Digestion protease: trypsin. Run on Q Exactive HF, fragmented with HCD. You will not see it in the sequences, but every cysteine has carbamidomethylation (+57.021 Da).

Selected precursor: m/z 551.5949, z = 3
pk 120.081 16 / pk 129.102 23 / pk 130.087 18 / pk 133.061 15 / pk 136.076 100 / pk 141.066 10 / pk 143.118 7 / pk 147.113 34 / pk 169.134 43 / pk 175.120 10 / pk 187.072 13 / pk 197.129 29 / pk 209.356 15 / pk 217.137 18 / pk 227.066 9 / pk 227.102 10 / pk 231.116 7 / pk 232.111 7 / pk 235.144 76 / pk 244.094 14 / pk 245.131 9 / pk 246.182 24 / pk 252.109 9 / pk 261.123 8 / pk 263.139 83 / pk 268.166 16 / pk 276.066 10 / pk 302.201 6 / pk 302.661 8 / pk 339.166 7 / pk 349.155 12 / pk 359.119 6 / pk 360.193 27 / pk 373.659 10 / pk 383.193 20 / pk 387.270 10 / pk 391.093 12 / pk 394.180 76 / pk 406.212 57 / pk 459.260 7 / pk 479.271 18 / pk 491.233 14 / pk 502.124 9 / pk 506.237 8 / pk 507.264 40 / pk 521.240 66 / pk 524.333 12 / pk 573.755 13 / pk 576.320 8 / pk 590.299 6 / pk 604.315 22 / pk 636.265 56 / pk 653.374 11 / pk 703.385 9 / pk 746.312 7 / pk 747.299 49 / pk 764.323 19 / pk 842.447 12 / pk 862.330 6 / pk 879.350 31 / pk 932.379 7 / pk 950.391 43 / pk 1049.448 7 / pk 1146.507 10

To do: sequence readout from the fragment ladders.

The neutral mass is 1651.763 Da for the 3+ precursor at m/z 551.5949.

With water plus a proton (19.018) as the starting point, the y ladder from the C-terminus reads:
y1 147.113: +128.095 = K
y2 246.182: +99.069 = V
y3 406.212: +160.030 = C(+57.02)
y4 521.240: +115.028 = a gap consistent with D
y5 636.265: +115.025 = D
y6 764.323: +128.058 = Q
y7 879.350: +115.027 = D
y8 950.391: +71.041 = A
y9 1049.448: +99.057 = V
y10 1146.507: +97.059 = P
Intact peptide (MH+) less the final y ion: 506.26 = a gap of unknown composition

Series: b; read from: N-terminus; start: a proton (1.007):
b2 263.139: +262.132 = possibly V + Y (order not shown)
b3 394.180: +131.041 = M
b4 507.264: +113.084 = L/I
b5 604.315: +97.051 = P
b6 703.385: +99.070 = V

That gives [262.132]MLPVADQD[115.028]CVK; these steps do not settle the rest. L stands for leucine or isoleucine, which have the same mass.

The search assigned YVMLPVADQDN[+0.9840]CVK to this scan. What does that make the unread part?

262.132 = YV (calculated 262.132)
115.028 = N[+0.9840] (calculated 115.027)
The peptide's calculated mass is 1651.759 Da.

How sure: 99%
Annotated peaks:
y1-H2O 129.102
y1-NH3 130.087
imm. Y 136.076
y1 147.113
int PV-CO 169.134
int AD 187.072
int PV 197.129
int VM 231.116
a2 235.144
int DQ 244.094
b2-H2O 245.131
y2 246.182
y4++ 261.123
b2 263.139
int PVA 268.166
int N[+0.9840]C 276.066
int DQD 359.119
y6-H2O++ 373.659
int PVAD 383.193
int DN[+0.9840]C 391.093
b3 394.180
y3 406.212
a4 479.271
b4 507.264
y4 521.240
y10++ 573.755
a5 576.320
b5 604.315
y5 636.265
b6 703.385
y6-H2O 746.312
y6-NH3 747.299
y6 764.323
y7-NH3 862.330
y7 879.350
y8-H2O 932.379
y8 950.391
y9 1049.448
y10 1146.507